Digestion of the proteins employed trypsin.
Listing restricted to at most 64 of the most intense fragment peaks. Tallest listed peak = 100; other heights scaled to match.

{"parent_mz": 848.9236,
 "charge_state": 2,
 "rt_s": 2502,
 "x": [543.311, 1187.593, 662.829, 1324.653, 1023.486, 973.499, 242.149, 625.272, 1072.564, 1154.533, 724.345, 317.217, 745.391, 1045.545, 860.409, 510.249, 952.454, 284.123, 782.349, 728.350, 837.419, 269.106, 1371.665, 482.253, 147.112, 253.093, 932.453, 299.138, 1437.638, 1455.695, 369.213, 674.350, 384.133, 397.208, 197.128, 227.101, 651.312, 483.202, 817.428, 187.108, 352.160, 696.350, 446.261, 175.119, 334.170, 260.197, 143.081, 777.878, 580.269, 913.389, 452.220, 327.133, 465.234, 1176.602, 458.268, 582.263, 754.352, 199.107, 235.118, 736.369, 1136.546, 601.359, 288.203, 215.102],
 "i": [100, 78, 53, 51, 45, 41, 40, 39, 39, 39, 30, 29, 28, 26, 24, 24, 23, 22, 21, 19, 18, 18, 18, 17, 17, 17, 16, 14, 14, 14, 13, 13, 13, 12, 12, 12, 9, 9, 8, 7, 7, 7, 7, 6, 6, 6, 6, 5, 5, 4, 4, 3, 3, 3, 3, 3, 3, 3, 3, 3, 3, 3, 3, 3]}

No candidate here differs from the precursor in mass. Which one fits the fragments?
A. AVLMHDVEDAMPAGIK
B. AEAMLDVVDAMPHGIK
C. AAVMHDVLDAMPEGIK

C = AAVMHDVLDAMPEGIK. Totals of matched b and y ions: 4 for A, 4 for B and 26 for C.

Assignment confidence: very strong, 99%
What each peak is: 147.112 is y(1), 260.197 is y(2), 317.217 is y(3), 446.261 is y(4), 543.311 is y(5), 674.350 is y(6), 745.391 is y(7), 860.409 is y(8), 973.499 is y(9), 1072.564 is y(10), 1187.593 is y(11), 1324.653 is y(12), 662.829 is y(12)++, 1455.695 is y(13), 728.350 is y(13)++, 777.878 is y(14)++, 143.081 is b(2), 242.149 is b(3), 510.249 is b(5), 625.272 is b(6), 724.345 is b(7), 837.419 is b(8), 952.454 is b(9), 1023.486 is b(10), 1154.533 is b(11), 1437.638 is b(14), 482.253 is a(5), 696.350 is a(7), 187.108 is internal DV-CO, 199.107 is internal PE-CO, 215.102 is internal DV, 227.101 is internal PE, 253.093 is internal HD, 269.106 is internal MH, 284.123 is internal PEG, 352.160 is internal HDV, 384.133 is internal MHD, 397.208 is internal PEGI, 483.202 is internal VMHD